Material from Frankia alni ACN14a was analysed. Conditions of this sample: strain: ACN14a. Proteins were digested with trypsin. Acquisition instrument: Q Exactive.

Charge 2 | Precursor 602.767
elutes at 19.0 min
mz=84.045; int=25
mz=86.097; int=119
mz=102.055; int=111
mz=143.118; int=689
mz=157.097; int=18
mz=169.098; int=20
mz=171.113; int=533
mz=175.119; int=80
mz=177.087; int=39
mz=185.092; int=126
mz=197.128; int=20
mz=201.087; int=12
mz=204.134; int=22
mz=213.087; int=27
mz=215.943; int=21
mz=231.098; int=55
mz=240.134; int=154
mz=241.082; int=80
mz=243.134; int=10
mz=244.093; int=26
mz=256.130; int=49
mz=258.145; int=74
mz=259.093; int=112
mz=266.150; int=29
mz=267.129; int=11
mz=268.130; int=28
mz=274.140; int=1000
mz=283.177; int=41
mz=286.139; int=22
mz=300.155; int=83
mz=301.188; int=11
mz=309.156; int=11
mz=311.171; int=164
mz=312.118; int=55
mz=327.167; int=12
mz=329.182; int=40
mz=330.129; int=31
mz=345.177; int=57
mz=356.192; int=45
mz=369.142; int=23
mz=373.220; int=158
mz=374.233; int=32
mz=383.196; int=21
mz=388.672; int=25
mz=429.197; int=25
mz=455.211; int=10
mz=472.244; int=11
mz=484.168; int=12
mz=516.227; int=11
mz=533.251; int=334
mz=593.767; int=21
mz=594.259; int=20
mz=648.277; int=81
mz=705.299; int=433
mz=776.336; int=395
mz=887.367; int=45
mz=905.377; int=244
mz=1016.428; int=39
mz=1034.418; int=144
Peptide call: GLEEAGDC(+57.02)PTR (99%)
Mods: carbamidomethylation on C8
Formula: C47H77N15O20S
Explained intensity: 65%
Bond coverage: 8 of 10
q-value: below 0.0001
Source protein: Leucine-binding protein domain-containing protein (FRAAL3800, Q0RJ69)
Species: Frankia alni
Precursor neutral mass: 1203.519 Da
Order not fixed by the main ion series: G1-L2, P9-T10
Fragment assignments: y1 = 175.119, y3 = 373.220, y4 = 533.251, y5 = 648.277, y6 = 705.299, y7 = 776.336, y7^2 = 388.672, y8 = 905.377, y9 = 1034.418, b2 = 171.113, b3 = 300.155, b4 = 429.197, y3-NH3 = 356.192, y4-NH3 = 516.227, y8-H2O = 887.367, a2 = 143.118, p-H2O^2 = 593.767, p-NH3^2 = 594.259, internal EA = 201.087, internal EE-CO = 231.098, internal EE-H2O = 241.082, internal LE = 243.134, internal AGD = 244.093, internal EE = 259.093, internal EEA-H2O = 312.118, internal EEA = 330.129, immonium E-H2O = 84.045, immonium L/I = 86.097, immonium E = 102.055